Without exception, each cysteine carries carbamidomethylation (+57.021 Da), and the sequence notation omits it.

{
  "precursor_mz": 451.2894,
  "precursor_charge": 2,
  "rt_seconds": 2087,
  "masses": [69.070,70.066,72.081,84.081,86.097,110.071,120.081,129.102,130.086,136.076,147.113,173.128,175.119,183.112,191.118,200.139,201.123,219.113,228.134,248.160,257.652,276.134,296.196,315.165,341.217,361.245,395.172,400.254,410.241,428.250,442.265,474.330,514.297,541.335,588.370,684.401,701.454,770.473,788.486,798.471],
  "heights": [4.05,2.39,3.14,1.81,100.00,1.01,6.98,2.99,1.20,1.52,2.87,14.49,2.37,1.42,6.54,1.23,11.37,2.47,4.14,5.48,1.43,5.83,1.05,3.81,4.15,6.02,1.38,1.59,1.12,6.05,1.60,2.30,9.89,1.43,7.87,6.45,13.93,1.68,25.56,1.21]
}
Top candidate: ISINIITK 99%
Mods: none | Formula: C41H76N10O12 | Theoretical neutral mass: 900.5644 Da | Share of listed intensity explained: 80% | Residues whose order the peaks leave open: none
Fragment ions: 147.113 [y1 +K], 248.160 [y2 +T], 361.245 [y3 +I], 474.330 [y4 +I], 588.370 [y5 +N], 701.454 [y6 +I], 788.486 [y7 +S], 201.123 [b2 +IS], 428.250 [b4 +IN], 541.335 [b5 +I], 129.102 [y1-H2O], 130.086 [y1-NH3], 770.473 [y7-H2O], 183.112 [b2-H2O], 296.196 [b3-H2O], 410.241 [b4-H2O], 173.128 [a2], 400.254 [a4], 200.139 [int(IN-CO)], 228.134 [int(IN)], 315.165 [int(SIN)], 341.217 [int(INI)], 442.265 [int(NIIT)], 84.081 [K-NH3 immonium], 86.097 [L/I immonium]

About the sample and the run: Sample conditions: material: salivary glands (mature females); extract: soluble protein, trypsin digest. The proteins underwent trypsin digestion. The instrument in this experiment was Q Exactive Plus.